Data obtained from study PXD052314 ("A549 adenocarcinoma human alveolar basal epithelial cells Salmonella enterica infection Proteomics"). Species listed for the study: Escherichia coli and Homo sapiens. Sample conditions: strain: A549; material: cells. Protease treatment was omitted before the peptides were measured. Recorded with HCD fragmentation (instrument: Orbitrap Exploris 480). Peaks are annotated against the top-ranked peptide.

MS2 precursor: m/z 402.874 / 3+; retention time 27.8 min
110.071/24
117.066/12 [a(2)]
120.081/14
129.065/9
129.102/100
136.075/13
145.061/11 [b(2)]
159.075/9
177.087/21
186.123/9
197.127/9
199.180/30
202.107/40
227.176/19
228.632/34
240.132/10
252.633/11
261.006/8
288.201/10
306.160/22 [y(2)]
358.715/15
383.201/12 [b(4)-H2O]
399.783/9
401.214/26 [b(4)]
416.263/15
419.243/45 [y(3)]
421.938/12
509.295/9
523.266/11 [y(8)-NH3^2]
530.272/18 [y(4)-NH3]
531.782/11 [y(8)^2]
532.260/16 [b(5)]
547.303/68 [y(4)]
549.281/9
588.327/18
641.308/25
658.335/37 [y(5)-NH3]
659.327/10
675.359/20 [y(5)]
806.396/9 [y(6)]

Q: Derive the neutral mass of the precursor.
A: Taking the proton mass 1.00728 off the m/z and then multiplying by 3 gives 1205.600 Da.

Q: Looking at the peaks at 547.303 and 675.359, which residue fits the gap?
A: They sit 128.056 apart, and that matches glutamine (Q) (residue mass 128.059).

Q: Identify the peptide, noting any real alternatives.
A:
  GSKQMQQIRM (prob. 99%)

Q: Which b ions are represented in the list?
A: b2, b4 and b5.

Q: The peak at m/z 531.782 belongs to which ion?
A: That's y(8)^2 at m/z 531.782, in other words the last 8 residues (KQMQQIRM), charge 2+.